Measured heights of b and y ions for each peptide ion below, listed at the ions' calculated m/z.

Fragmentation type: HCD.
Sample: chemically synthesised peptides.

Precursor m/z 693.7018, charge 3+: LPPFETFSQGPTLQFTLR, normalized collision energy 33
664.378   100 (y5)
1032.584   70 (y9)
536.319   61 (y4)
975.562   59 (y8)
777.462   55 (y6)
175.119   46 (y1)
878.509   36 (y7)
211.144   28 (b2)
488.285   23 (y8(2+))
389.251   21 (y3)
832.424   20 (b7)
685.356   17 (b6)
584.308   14 (b5)
288.203   11 (y2)
1104.536   10 (b10)
1247.674   9 (y11)
919.456   8 (b8)
1160.642   6 (y10)
1047.515   6 (b9)
455.265   4 (b4)
516.795   3 (y9(2+))
1302.636   2 (b12)
1624.833   2 (y14)

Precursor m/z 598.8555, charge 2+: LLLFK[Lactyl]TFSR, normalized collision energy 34
970.536   100 (y7)
857.452   86 (y6)
710.383   55 (y5)
227.175   52 (b2)
510.267   34 (y4)
1083.620   15 (y8)
175.119   11 (y1)
429.229   8 (y6(2+))
409.219   8 (y3)
262.151   6 (y2)
340.259   6 (b3)
355.695   3 (y5(2+))
485.771   1 (y7(2+))

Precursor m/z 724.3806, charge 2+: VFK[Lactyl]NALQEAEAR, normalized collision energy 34
1001.501   100 (y9)
816.421   54 (y7)
887.458   51 (y8)
1201.617   45 (y10)
1202.605   37 (b10)
703.337   36 (y6)
246.156   30 (y2)
175.119   28 (y1)
575.278   21 (y5)
446.236   20 (y4)
447.260   16 (b3)
375.199   10 (y3)
247.144   8 (b2)
632.340   7 (b5)
601.806   4 (b10(2+))
1348.686   4 (y11)
561.303   3 (b4)
601.312   3 (y10(2+))

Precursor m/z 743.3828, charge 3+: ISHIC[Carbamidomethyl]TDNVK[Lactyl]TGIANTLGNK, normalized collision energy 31
988.542   100 (y10)
717.389   84 (y7)
887.495   81 (y9)
318.177   43 (y3)
646.352   31 (y6)
338.182   30 (b3)
451.266   29 (b4)
1188.658   29 (y11)
830.473   18 (y8)
431.261   16 (y4)
532.309   15 (y5)
261.156   14 (y2)
594.833   13 (y11(2+))
147.113   13 (y1)
359.198   10 (y7(2+))
699.838   10 (b12(2+))
201.123   6 (b2)
415.740   4 (y8(2+))
494.775   3 (y10(2+))
712.345   3 (b6)
827.372   2 (b7)
131.081   2 (y2(2+))
791.898   2 (b14(2+))
644.367   1 (y12(2+))
266.658   1 (y5(2+))
1398.668   1 (b12)
671.327   1 (b11(2+))
1582.789   1 (b14)
848.920   1 (b15(2+))
1040.483   1 (b9)

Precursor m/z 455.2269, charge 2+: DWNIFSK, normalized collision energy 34
234.145   100 (y2)
608.340   100 (y5)
381.213   95 (y3)
147.113   52 (y1)
302.114   47 (b2)
494.297   37 (y4)
416.156   12 (b3)

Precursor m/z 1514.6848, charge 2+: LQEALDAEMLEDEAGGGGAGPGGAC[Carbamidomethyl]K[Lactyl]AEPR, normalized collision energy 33
272.172   100 (y2)
1114.545   35 (b10)
1171.552   35 (y11)
242.150   29 (b2)
1356.632   20 (y14)
442.230   20 (b4)
672.367   18 (y5)
1413.654   17 (y15)
1470.675   16 (y16)
1786.780   16 (b18)
1017.478   16 (y9)
960.457   13 (y8)
371.193   12 (b3)
670.341   12 (b6)
401.214   11 (y3)
870.420   10 (b8)
175.119   9 (y1)

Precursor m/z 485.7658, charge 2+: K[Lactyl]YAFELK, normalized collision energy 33
607.345   100 (y5)
260.197   70 (y2)
770.408   70 (y6)
147.113   52 (y1)
435.224   37 (b3)
536.308   26 (y4)
364.187   20 (b2)
389.239   17 (y3)
711.335   5 (b5)
582.292   4 (b4)

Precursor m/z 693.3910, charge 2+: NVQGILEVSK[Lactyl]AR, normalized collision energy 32
874.499   100 (y7)
1044.605   73 (y9)
632.373   51 (y5)
214.119   49 (b2)
761.415   46 (y6)
175.119   35 (y1)
533.304   35 (y4)
399.199   34 (b4)
1172.663   33 (y10)
342.177   28 (b3)
987.583   21 (y8)
446.272   12 (y3)
246.156   12 (y2)
512.283   8 (b5)
586.835   4 (y10(2+))
625.367   3 (b6)
1211.663   3 (b11)
853.478   2 (b8)
754.409   1 (b7)
522.806   1 (y9(2+))
1140.626   1 (b10)

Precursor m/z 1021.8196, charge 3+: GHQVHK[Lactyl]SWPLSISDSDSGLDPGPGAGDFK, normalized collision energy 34
845.415   100 (y9)
846.422   71 (b7)
691.341   24 (y7)
1032.501   21 (b8)
759.390   16 (b6)
195.088   13 (b2)
748.362   12 (y8)
380.198   11 (b6(2+))
559.274   11 (b5)
466.230   10 (y4)
294.181   8 (y2)
1242.638   8 (b10)
516.754   7 (b8(2+))
323.146   7 (b3)
960.442   7 (y10)
1217.580   7 (y13)
1329.670   6 (b11)
1016.479   6 (y21(2+))
422.215   5 (b4)
147.113   4 (y1)
665.339   4 (b11(2+))
1130.548   4 (y12)

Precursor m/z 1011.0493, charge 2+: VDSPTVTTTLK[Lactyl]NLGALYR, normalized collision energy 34
1422.795   100 (y12)
1321.747   52 (y11)
1006.568   42 (y8)
1220.700   37 (y10)
806.452   32 (y7)
1119.652   28 (y9)
579.325   22 (y5)
175.119   18 (y1)
1521.864   16 (y13)
338.182   12 (y2)
692.409   11 (y6)
1622.911   11 (y14)
451.266   9 (y3)
860.486   9 (y15(2+))
215.103   8 (b2)
522.303   7 (y4)
302.135   7 (b3)
500.235   7 (b5)
1719.964   6 (y15)
599.304   4 (b6)
700.351   3 (b7)
399.187   2 (b4)
842.462   1 (b16(2+))
904.002   1 (y16(2+))
902.447   1 (b9)

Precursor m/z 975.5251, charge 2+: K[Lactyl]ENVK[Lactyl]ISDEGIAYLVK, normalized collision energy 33
444.209   100 (b3)
1094.573   64 (y10)
543.277   54 (b4)
330.166   51 (b2)
1207.657   45 (y11)
1407.773   39 (y12)
593.366   28 (y5)
522.329   23 (y4)
359.265   19 (y3)
763.471   19 (y7)
743.393   18 (b5)
147.113   17 (y1)
246.181   16 (y2)
892.514   14 (y8)
1007.541   13 (y9)
856.477   7 (b6)
1620.884   6 (y14)
1244.600   6 (b10)
1506.841   6 (y13)
1749.927   3 (y15)
706.450   3 (y6)
943.509   2 (b7)